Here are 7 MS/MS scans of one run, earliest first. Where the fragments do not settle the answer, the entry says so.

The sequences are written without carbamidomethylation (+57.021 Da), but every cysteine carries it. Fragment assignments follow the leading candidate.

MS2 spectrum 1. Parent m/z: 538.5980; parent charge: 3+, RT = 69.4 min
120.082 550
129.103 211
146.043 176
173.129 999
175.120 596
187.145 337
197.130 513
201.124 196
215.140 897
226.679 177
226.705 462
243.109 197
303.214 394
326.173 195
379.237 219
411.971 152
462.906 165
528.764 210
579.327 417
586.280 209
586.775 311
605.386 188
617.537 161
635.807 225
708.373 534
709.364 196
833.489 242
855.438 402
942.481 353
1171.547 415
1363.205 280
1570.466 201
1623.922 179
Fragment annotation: {"y(1) +R": 175.120, "y(2) +K": 303.214, "y(4) +FE": 579.327, "y(5) +E": 708.373, "y(6) +F": 855.438, "y(7) +S": 942.481, "y(8)^2 +N": 528.764, "y(9) +D": 1171.547, "y(9)^2": 586.280, "y(10)^2 +V": 635.807, "b(3)-H2O": 326.173, "a(2)": 215.140, "TV-CO internal": 173.129, "TV internal": 201.124, "Imm-F": 120.082}
Sequences that fit:
* ELTVDNSFEFEKR (99%)
Mods: none; Formula: C71H108N18O25; Cleavages seen: 9 of 12; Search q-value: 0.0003; Protein: Probable ribosome biogenesis protein RLP24 (RSL24D1, Q9UHA3); Taxon: Homo sapiens; Observed mass: 1612.772 Da

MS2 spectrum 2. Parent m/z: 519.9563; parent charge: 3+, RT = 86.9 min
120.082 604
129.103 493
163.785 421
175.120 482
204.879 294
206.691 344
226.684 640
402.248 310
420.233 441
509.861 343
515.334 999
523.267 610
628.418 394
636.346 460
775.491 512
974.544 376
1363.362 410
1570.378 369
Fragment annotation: {"y(1) +R": 175.120, "y(3) +VQ": 402.248, "y(4) +L": 515.334, "y(5) +L": 628.418, "y(6) +F": 775.491, "b(5)": 523.267, "b(6) +I": 636.346, "Imm-F": 120.082}
Sequences that fit:
* RPPGDIM(ox)FLLVQR (99%)
Mods: oxidation on M7; Formula: C70H116N20O18S; Cleavages seen: 7 of 12; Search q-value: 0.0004; Protein: Ubiquitin carboxyl-terminal hydrolase 39 (USP39, Q53GS9); Taxon: Homo sapiens; Observed mass: 1556.847 Da

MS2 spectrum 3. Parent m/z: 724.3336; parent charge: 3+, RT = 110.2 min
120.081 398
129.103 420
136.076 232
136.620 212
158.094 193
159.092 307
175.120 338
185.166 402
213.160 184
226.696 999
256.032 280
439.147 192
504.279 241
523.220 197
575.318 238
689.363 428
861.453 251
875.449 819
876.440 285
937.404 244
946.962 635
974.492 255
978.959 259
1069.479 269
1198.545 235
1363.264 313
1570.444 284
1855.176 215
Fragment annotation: {"y(1) +R": 175.120, "y(4) +ISE": 504.279, "y(5) +A": 575.318, "y(6) +N": 689.363, "y(7) +W": 875.449, "b(8)": 937.404, "y(1)-NH3": 158.094, "Imm-F": 120.081, "Imm-W": 159.092}
Sequences that fit:
* KAEQM(ox)FGEMEVWNAISER (75%)
* KAEQMFGEM(ox)EVWNAISER (15%)
Protein: Pre-mRNA-processing factor 40 homolog A (PRPF40A, O75400); Taxon: Homo sapiens; Observed mass: 2169.979 Da

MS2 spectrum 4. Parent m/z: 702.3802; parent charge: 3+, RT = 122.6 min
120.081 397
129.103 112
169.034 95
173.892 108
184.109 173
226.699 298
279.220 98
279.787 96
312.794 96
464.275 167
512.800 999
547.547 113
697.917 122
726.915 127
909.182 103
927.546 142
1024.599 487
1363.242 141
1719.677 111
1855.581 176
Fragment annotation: {"y(8)": 927.546, "y(8)^2": 464.275, "y(9) +P": 1024.599, "y(9)^2": 512.800, "y(13)^2": 726.915, "Imm-F": 120.081}
Sequences that fit:
* QMFFVISLDPPIKQGQTR (60%)
Observed mass: 2104.119 Da

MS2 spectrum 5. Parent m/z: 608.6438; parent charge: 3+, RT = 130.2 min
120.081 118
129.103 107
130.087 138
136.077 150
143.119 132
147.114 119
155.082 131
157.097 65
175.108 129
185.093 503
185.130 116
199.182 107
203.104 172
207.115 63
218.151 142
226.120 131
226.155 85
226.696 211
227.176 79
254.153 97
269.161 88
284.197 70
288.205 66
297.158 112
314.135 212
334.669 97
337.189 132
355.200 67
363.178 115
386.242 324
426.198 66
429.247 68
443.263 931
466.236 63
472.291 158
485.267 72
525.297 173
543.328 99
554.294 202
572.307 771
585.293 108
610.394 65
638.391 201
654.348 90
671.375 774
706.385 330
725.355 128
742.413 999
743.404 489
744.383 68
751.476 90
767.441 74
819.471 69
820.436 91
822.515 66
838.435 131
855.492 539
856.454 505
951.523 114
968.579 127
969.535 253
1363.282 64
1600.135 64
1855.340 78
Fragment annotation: {"y(2) +LR": 288.205, "y(4) +PS": 472.291, "y(5) +A": 543.328, "y(6) +Y": 706.385, "y(7) +L": 819.471, "Imm-Y": 136.077}
Sequences that fit:
* ENYLEENLLYAPSLR (90%)
Mods: none; Formula: C82H126N20O27; Cleavages seen: 5 of 14; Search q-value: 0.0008; Protein: ATP-dependent RNA helicase DHX30 (DHX30, Q7L2E3); Taxon: Homo sapiens; Observed mass: 1822.910 Da
Apparently also in the isolation window: TTEPGVTGLLLAVEGPAAK (3+, m/z 608.68): y(1) 147.114, b(2) 203.104, y(2) 218.151, y(4) 386.242, y(5) 443.263, y(6) 572.307, b(6) 585.293, y(7) 671.375, y(8) 742.413, y(9) 855.492, y(10) 968.579, b(10) 969.535

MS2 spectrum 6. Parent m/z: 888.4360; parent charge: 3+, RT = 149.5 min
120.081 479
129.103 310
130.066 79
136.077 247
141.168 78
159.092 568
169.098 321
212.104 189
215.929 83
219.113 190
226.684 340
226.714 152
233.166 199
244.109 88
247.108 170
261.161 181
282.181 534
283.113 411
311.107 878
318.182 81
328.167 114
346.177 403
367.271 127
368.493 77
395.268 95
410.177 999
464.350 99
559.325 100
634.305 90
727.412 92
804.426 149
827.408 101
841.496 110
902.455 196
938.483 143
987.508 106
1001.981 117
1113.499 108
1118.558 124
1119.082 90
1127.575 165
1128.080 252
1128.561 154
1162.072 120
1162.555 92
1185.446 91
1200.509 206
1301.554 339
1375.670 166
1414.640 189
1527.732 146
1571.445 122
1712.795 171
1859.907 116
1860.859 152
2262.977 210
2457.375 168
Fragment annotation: {"y(5)": 634.305, "y(10)": 1200.509, "y(11) +T": 1301.554, "y(12) +L": 1414.640, "y(13) +L": 1527.732, "y(15) +GQ": 1712.795, "y(20)^2": 1127.575, "b(2) +M(ox)Y": 311.107, "b(3) +V": 410.177, "b(7)": 804.426, "y(1)-H2O": 129.103, "b(2)-CH4SO": 247.108, "b(3)-CH4SO": 346.177, "b(10)-H2O": 1118.558, "a(2)": 283.113, "PAL internal": 282.181, "IFG internal": 318.182, "PALI internal": 395.268, "Imm-F": 120.081, "Imm-Y": 136.077, "y(20)^2 isotope": 1128.080}
Sequences that fit:
* M(ox)YVPALIFGQLLTSSNYDDDEKK (90%)
Mods: oxidation on M1; Formula: C119H183N27O40S; Cleavages seen: 9 of 22; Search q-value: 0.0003; Protein: DNA topoisomerase 2-alpha (TOP2A, P11388); Taxon: Homo sapiens; Observed mass: 2662.286 Da

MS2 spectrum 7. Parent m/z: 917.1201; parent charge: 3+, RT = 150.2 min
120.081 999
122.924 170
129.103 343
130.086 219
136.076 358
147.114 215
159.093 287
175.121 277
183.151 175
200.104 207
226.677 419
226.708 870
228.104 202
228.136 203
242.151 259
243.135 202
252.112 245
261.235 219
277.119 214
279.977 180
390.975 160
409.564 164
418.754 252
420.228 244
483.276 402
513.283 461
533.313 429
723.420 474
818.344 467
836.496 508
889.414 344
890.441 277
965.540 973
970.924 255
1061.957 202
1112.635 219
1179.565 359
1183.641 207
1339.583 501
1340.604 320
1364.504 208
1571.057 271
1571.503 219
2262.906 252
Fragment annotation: {"y(1) +K": 147.114, "y(3) +CL": 420.228, "y(4) +L": 533.313, "y(10)": 1179.565, "y(11) +C": 1339.583, "b(4)": 513.283, "b(6) +PL": 723.420, "b(7) +I": 836.496, "b(7)^2": 418.754, "b(8) +E": 965.540, "b(8)^2": 483.276, "b(10) +FA": 1183.641, "y(1)-H2O": 129.103, "y(1)-NH3": 130.086, "AQ internal": 200.104, "QV internal": 228.136, "IQ internal": 242.151, "IE internal": 243.135, "EF internal": 277.119, "Imm-F": 120.081}
Sequences that fit:
* RIQDPLIEFAQVCSSDEDILCLK (90%)
Mods: only the fixed ones; Formula: C118H193N31O40S2; Cleavages seen: 10 of 22; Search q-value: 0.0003; Protein: Transcription elongation factor SPT6 (SUPT6H, Q7KZ85); Taxon: Homo sapiens; Observed mass: 2748.338 Da

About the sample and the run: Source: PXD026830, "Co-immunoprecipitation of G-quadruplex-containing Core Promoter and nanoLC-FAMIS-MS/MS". Species of origin: Homo sapiens. Sample details: strain: HEK293T; material: nuclear extract; extract: pull-down with biotinylated G4-containing core promoter DNA; treatment: TMPyP4; dose: 20 µM. Proteolysis: trypsin. The peptide ions were fragmented by HCD; the mass spectrometer was Orbitrap Exploris 480.